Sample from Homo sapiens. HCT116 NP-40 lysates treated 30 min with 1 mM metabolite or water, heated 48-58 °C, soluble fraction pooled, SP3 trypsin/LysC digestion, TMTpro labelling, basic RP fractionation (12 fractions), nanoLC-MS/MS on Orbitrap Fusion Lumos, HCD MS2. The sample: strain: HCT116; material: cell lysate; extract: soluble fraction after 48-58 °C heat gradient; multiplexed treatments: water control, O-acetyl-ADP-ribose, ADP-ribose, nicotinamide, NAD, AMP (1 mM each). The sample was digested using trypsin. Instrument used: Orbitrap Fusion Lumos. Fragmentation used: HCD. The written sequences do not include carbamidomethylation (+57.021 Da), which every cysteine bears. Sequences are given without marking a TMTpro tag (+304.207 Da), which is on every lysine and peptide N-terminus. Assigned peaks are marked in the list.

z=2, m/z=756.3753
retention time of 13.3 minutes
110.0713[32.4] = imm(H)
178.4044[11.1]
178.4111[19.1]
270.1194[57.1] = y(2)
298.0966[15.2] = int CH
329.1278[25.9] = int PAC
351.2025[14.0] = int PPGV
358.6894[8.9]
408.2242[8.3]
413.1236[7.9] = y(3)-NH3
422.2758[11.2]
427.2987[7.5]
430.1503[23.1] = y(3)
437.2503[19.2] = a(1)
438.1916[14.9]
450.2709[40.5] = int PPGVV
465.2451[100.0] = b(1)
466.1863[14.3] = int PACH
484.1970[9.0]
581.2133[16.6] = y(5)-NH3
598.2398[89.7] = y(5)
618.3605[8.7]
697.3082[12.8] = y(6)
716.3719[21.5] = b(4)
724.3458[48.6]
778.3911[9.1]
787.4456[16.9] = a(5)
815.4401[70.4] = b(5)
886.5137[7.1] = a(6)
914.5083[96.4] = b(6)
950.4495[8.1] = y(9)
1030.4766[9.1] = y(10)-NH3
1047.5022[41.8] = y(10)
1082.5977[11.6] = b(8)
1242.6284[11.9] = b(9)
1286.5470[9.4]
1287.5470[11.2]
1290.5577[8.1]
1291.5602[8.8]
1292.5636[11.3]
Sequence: CPPGVVPACHN, almost certain
Molecular formula: C58[13C]7H103N17[15N]2O18S2
Calculated mass: 1510.7345 Da
Protein match: Fatty acid synthase (FASN, P49327)
Protein positions: 634-644
Taxon: Homo sapiens
Observed mass: 1510.736 Da
Peptide ends: one end was not made by the enzyme
Stretches of unproven order: P3-G4, P7-A8, H10-N11